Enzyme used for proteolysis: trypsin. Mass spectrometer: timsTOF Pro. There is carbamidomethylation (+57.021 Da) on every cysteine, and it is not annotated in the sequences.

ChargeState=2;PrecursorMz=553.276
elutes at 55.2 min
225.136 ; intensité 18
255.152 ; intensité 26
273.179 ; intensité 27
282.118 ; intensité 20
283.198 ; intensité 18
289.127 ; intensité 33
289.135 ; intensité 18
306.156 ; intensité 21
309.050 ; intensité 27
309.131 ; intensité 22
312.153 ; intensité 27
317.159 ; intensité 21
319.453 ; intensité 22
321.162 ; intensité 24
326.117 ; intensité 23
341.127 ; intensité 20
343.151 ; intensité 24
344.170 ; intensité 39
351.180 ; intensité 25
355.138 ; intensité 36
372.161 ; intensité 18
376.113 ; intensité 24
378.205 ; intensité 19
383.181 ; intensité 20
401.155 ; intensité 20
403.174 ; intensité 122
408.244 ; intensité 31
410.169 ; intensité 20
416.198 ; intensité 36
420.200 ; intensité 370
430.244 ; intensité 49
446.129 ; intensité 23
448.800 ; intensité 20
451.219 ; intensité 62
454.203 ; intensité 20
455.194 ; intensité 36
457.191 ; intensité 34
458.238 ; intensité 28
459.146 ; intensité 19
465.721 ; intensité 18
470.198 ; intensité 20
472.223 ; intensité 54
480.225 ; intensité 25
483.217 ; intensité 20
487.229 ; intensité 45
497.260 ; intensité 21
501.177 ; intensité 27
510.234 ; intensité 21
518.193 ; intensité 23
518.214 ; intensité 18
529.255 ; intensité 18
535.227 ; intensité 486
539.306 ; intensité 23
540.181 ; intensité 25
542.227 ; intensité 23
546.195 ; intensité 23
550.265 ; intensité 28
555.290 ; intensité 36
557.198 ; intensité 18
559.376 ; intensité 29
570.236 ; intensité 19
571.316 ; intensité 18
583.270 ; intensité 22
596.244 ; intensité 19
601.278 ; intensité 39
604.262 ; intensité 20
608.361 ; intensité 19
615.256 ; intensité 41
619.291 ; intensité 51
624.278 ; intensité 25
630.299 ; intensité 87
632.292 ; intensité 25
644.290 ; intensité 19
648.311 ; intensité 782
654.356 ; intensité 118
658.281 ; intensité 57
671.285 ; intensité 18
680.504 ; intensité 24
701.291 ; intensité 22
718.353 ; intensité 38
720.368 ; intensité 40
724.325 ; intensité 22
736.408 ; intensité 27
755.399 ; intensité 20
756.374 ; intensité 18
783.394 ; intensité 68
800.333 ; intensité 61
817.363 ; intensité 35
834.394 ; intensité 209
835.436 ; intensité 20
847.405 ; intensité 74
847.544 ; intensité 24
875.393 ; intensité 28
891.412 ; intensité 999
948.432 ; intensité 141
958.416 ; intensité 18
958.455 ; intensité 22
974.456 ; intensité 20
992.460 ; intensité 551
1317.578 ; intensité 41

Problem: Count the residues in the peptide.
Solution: A total of 9 residues.

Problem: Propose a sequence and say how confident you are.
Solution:
- LTGWLDNMR | 99%

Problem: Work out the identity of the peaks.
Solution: {"289.135": "y2-NH3", "306.156": "y2", "403.174": "y3-NH3", "420.200": "y3", "430.244": "a4", "458.238": "b4", "535.227": "y4", "571.316": "b5", "630.299": "y5-H2O", "648.311": "y5", "817.363": "y6-NH3", "834.394": "y6", "891.412": "y7", "974.456": "y8-H2O", "992.460": "y8"}

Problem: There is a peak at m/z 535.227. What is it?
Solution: Ion: y4. m/z: 535.227. Corresponds to the last 4 residues (DNMR), charge 1+.

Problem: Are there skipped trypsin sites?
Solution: None present.

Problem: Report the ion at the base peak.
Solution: The signal at m/z 891.412 is annotated y7: the last 7 residues (GWLDNMR), charge 1+.

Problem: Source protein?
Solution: Antithrombin-III (serpinc1, A0A060WIC1, Oncorhynchus mykiss), residues 365 to 373; number of other genes with the same peptide: 2.